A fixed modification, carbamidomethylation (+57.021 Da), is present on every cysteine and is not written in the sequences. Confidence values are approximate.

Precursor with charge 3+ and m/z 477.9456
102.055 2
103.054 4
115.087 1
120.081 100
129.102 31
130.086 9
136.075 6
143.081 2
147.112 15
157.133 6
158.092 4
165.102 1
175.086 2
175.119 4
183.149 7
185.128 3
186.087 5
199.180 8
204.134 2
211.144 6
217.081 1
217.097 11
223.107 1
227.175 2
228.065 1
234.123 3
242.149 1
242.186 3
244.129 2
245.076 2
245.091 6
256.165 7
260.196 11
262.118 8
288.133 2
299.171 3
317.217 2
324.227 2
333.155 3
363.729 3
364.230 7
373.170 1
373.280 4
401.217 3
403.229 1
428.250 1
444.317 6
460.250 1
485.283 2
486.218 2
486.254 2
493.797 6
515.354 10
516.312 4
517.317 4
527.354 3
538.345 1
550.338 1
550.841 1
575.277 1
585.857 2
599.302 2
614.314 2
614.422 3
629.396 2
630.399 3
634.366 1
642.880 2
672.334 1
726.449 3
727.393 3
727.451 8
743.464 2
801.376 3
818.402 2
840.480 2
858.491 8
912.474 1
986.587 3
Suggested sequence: FNALKDEVAALIK 99%
Modifications: none | Monoisotopic mass: 1430.8133 Da | Precursor error: +1.2 ppm | Share of listed intensity explained: 72% | Backbone bonds with an ion: 12 of 12 | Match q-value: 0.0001 | Protein: Elongation factor 1-alpha (tuf, O27132) | Protein positions: 148-160 | Neutral mass: 1430.815 Da | Order taken from the database: none
Peak identities: immonium E at 102.055, internal AA-CO at 115.087, immonium F at 120.081, y1-H2O at 129.102, y1-NH3 at 130.086, internal AA at 143.081, y1 at 147.112, internal AL-CO at 157.133, internal NA-CO at 158.092, internal AL at 185.128, internal NA at 186.087, internal DE-CO at 217.081, a2 at 234.123, internal VAA at 242.149, y2-H2O at 242.186, internal KD at 244.129, internal DE at 245.076, b2-NH3 at 245.091, internal AAL at 256.165, y2 at 260.196, b2 at 262.118, internal NAL at 299.171, b3 at 333.155, internal KDE at 373.170, y3 at 373.280, internal ALKD at 428.250, y4 at 444.317, y9-NH3++ at 485.283, internal LKDE at 486.254, y9++ at 493.797, y5 at 515.354, y10++ at 550.338, y10++ M+1 at 550.841, y11++ at 585.857, y6 at 614.422, y12++ at 642.880, b6-NH3 at 672.334, y7 at 743.464, b7-NH3 at 801.376, b7 at 818.402, y8-H2O at 840.480, y8 at 858.491, y9 at 986.587
Probably co-isolated: LIPLLVER, 2+, precursor 476.81. Ions: y1 at 175.119, b2 at 227.175, b3 at 324.227, y3 at 403.229, y4 at 516.312, y5 at 629.396, y6 at 726.449

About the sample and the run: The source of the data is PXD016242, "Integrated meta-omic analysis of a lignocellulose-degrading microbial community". The sample: organism: SEM1b microbial consortium (Ruminiclostridium thermocellum, Coprothermobacter proteolyticus, Methanothermobacter thermautotrophicus and others); material: cells from culture; medium: spruce cellulose medium; time: 18 h. The proteins had been digested by trypsin. Instrument: Q Exactive (fragmentation by HCD).